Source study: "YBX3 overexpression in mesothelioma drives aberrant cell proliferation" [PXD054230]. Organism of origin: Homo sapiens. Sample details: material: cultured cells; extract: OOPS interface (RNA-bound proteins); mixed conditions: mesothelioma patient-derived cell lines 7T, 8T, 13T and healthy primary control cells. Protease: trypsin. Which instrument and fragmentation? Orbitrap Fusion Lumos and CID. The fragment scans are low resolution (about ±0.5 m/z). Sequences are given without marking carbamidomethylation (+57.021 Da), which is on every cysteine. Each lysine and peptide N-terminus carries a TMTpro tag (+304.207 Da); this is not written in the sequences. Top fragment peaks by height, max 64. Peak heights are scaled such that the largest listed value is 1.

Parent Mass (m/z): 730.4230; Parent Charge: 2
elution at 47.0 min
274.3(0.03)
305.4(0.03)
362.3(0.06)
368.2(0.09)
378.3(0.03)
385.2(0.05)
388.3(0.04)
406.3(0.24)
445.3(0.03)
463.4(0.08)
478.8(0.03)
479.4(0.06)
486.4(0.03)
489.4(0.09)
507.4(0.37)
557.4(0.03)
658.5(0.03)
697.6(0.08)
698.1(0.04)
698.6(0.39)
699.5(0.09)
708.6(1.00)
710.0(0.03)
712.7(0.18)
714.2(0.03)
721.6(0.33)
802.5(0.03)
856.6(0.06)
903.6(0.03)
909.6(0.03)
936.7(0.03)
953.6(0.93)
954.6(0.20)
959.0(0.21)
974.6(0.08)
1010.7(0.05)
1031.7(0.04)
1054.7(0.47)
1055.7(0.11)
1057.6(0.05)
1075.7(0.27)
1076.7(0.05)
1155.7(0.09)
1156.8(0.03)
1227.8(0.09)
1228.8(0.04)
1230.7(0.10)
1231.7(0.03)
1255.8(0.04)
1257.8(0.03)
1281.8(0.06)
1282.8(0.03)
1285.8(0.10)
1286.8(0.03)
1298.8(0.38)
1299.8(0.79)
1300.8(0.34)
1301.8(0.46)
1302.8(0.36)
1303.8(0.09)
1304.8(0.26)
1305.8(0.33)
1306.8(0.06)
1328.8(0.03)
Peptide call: TTPPTTATPIR (confident)
Mods: only the fixed ones
Mass error: -3.6 ppm
Matched intensity: 40%
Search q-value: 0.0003
Neutral mass: 1458.831 Da
Assigned peaks:
y3-NH3	368.2
a1	378.3
y3	385.2
b1	406.3
a2	479.4
y4	486.4
b2-H2O	489.4
b2	507.4
y5	557.4
y6	658.5
prec-H2O²⁺	721.6
b5	802.5
y8	856.6
b6	903.6
y9-NH3	936.7
y9	953.6
y9 13C	954.6
b7	974.6
y10	1054.7
y10 13C	1055.7
b8-H2O	1057.6
b8	1075.7
b8 13C	1076.7
b9-NH3	1155.7
b9-NH3 13C	1156.8
a10	1257.8
b10	1285.8
b10 13C	1286.8